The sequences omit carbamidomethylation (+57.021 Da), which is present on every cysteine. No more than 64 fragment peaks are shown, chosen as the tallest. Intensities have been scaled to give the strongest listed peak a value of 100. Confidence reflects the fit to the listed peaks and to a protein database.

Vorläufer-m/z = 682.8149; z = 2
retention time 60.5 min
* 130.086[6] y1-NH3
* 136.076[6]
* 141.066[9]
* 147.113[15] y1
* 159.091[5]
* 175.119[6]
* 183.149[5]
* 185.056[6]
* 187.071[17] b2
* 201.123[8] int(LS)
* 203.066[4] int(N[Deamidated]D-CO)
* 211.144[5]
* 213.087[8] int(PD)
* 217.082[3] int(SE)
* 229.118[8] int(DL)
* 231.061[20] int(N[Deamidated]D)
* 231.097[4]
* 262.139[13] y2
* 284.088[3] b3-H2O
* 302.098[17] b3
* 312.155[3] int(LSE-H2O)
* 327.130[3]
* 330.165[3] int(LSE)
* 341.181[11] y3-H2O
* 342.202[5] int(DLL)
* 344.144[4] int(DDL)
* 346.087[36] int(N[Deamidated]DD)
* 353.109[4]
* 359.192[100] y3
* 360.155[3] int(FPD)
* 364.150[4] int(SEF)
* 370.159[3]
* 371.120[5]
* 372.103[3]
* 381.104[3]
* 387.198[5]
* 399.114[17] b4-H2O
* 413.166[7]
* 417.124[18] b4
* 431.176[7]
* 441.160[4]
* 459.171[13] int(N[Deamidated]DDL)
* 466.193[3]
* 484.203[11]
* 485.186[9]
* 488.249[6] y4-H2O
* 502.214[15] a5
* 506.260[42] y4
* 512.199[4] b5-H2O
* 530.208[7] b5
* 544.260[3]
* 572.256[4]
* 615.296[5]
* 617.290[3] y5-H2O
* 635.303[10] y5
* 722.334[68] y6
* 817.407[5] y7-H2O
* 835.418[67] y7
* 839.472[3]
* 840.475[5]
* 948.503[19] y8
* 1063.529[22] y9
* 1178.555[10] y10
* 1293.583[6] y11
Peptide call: AN[Deamidated]DDLLSEFPDK
P(correct): 99%
Next best: none
Molecular formula: C59H89N13O24
Precursor error: +0.7 ppm
Explained intensity: 82%
Source protein: Disks large homolog 4 (Dlg4, Q62108)
Protein positions: 547-558
Residues the ladder does not order: none

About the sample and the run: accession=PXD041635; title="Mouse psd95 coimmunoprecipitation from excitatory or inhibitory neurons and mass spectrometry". The sample under study is from Mus musculus. The sample: genotype: PSD95-GFP knock-in, Cre in CaMKII excitatory neurons; neuron type: excitatory; extract: GFP nanobody pull-down of PSD95 complexes. Protease: trypsin. Mass spectrometer LTQ, fragmentation HCD.